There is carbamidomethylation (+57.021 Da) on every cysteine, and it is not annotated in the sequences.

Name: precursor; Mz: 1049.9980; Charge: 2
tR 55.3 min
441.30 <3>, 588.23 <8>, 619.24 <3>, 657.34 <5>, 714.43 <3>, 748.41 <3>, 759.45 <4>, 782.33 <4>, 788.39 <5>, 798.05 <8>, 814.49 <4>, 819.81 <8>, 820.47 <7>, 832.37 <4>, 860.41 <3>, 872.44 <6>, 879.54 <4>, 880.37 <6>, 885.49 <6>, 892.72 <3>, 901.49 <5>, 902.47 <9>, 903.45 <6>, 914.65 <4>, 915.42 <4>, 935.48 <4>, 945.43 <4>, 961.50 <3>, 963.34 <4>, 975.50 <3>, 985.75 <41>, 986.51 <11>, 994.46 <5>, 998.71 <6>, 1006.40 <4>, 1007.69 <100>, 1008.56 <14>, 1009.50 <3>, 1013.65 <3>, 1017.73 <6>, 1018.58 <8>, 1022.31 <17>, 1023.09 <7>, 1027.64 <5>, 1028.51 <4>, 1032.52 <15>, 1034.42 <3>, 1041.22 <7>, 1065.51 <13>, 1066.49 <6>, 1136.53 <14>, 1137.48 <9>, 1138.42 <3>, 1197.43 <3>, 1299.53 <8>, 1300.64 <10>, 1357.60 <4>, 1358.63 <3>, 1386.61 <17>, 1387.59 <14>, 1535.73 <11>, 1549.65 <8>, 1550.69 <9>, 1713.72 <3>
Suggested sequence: IDSAYYSYAYNSIFFFK - almost certain, 99%
Modified residues: none | Elemental formula: C104H135N19O28 | Calculated mass: 2097.9724 Da | Mass error: +4.3 ppm | Bond coverage: 9 of 16 | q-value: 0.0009 | Termini: one end was not made by the enzyme | Order taken from the database: I1-Y5, S12-I13, F15-K17
Peak annotations: 441.30 y3, 588.23 y4, 782.33 b7-H2O, 788.39 y6, 885.49 y7-NH3, 902.47 y7, 903.45 y7 iso1, 945.43 b8-H2O, 963.34 b8, 1006.40 a9, 1034.42 b9, 1065.51 y8, 1066.49 y8 iso1, 1136.53 y9, 1137.48 y9 iso1, 1197.43 b10, 1299.53 y10, 1386.61 y11, 1387.59 y11 iso1, 1549.65 y12, 1550.69 y12 iso1

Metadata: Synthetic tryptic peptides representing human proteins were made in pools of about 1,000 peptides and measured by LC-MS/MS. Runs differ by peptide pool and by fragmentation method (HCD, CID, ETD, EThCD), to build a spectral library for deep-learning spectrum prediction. Experimental condition: run type: standard; material: synthetic tryptic peptide pool. Instrument and fragmentation method: Orbitrap Fusion ETD, CID. Fragment m/z values are accurate only to about 0.5. No biological sample was used; the peptides were synthesised.